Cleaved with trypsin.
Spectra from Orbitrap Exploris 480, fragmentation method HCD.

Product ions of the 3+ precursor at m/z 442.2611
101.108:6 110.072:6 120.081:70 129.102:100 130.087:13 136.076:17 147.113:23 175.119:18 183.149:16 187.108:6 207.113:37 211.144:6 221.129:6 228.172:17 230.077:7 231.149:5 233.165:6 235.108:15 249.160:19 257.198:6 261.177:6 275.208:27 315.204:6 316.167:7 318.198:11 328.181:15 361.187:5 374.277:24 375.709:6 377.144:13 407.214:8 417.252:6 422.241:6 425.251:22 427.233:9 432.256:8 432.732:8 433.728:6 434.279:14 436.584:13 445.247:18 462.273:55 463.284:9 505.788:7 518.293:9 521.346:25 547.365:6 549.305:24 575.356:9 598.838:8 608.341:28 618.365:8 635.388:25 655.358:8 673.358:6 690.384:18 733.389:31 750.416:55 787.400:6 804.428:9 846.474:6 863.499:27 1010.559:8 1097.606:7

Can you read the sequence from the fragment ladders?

A neutral mass of 1323.761 Da follows from the precursor at m/z 442.2611 with charge 3+.

Beginning at water plus a proton (19.018), read the y ions from the C-terminus:
y1 147.113: +128.095 = K
y2 275.208: +128.095 = K
y3 374.277: +99.069 = V
y4 521.346: +147.069 = F
y5 635.388: +114.042 = N
y6 750.416: +115.028 = D
y7 863.499: +113.083 = L/I
y8 1010.559: +147.060 = F
y9 1097.606: +87.047 = S
Gap between the last y ion and the whole peptide (MH+): 227.16 = a gap, perhaps K + V

b series | from N-terminus | start H+ (1.007):
b2 228.172: +227.165 = a gap, perhaps K + V
b3 315.204: +87.032 = S
b4 462.273: +147.069 = F
b5 575.356: +113.083 = L/I
b6 690.384: +115.028 = D
b7 804.428: +114.044 = N

Putting the steps together: <227.165>SFLDNFVKK. This is not a full sequence. I and L are not distinguished.

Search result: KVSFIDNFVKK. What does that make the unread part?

KV accounts for the 227.165 gap (calc. 227.163).
Its calculated mass is 1323.755 Da, and the precursor gives 1323.761.

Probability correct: 99%
Identified fragments: a1 = 101.11, imm. F = 120.08, y1-H2O = 129.10, y1-NH3 = 130.09, y1 = 147.11, internal VS = 187.11, internal SF-CO = 207.11, b2-NH3 = 211.14, b2 = 228.17, internal DN = 230.08, internal SF = 235.11, y2-H2O = 257.20, y4^2 = 261.18, y2 = 275.21, b3 = 315.20, y5^2 = 318.20, internal NFV = 361.19, y3 = 374.28, y6^2 = 375.71, internal DNF = 377.14, y7^2 = 432.26, a4 = 434.28, prec-NH3^3 = 436.58, b4-NH3 = 445.25, b4 = 462.27, y8^2 = 505.79, y4 = 521.35, a5 = 547.37, y9^2 = 549.31, b5 = 575.36, y10^2 = 598.84, y5-NH3 = 618.37, y5 = 635.39, b6-NH3 = 673.36, b6 = 690.38, y6-NH3 = 733.39, y6 = 750.42, b7-NH3 = 787.40, b7 = 804.43, y7-NH3 = 846.47, y7 = 863.50, y8 = 1010.56, y9 = 1097.61